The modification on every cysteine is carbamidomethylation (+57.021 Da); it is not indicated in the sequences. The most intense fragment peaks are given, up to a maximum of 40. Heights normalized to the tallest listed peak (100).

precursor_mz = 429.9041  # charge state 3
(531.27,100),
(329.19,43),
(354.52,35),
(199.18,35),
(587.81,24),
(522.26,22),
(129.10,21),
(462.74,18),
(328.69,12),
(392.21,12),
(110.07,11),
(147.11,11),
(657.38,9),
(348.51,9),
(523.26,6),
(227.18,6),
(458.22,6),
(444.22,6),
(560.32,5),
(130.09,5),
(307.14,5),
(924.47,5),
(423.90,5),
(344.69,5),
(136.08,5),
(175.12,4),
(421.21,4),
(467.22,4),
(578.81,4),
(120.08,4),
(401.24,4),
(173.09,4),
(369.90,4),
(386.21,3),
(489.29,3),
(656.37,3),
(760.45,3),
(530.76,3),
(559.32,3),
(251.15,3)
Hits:
1) IIHTRVNFCK (prob. 0.99)
PTMs: only the fixed ones; Molecular formula: C57H94N18O14S; Measured neutral mass: 1286.690 Da; Order taken from the database: T4-F8
Peak identities: 110.07 -> immonium H; 120.08 -> immonium F; 129.10 -> y1-H2O; 130.09 -> y1-NH3; 147.11 -> y1; 199.18 -> a2; 227.18 -> b2; 251.15 -> int IH; 307.14 -> y2; 354.52 -> y8+++; 392.21 -> y9+++; 423.90 -> prec-H2O+++; 462.74 -> y7++; 522.26 -> y8-H2O++; 531.27 -> y8++; 578.81 -> y9-H2O++; 587.81 -> y9++; 924.47 -> y7

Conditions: Sample details: run type: standard. Fragmented using HCD. Material: synthetic peptides.